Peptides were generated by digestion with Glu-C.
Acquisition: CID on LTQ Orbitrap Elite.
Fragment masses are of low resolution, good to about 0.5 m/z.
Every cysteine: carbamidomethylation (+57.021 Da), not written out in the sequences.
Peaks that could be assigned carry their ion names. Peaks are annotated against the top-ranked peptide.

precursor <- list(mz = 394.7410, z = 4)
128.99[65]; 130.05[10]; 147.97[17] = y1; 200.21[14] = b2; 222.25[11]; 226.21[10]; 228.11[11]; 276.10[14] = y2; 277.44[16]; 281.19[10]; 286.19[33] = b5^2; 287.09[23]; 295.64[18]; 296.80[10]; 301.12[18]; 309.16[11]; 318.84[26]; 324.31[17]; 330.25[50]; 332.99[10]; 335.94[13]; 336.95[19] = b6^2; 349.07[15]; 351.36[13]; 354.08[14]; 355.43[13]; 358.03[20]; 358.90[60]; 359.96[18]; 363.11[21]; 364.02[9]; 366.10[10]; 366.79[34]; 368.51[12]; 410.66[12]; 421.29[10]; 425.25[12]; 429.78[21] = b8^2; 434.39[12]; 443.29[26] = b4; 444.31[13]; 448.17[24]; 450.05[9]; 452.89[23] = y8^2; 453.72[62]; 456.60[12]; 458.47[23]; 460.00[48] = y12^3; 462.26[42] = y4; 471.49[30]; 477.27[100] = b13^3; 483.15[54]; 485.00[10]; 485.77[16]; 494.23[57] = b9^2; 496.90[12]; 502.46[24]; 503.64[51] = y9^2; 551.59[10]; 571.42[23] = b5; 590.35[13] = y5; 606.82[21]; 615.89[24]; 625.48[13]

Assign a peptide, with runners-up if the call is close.
AKKDKTSVKKSVKE [confident, 99%]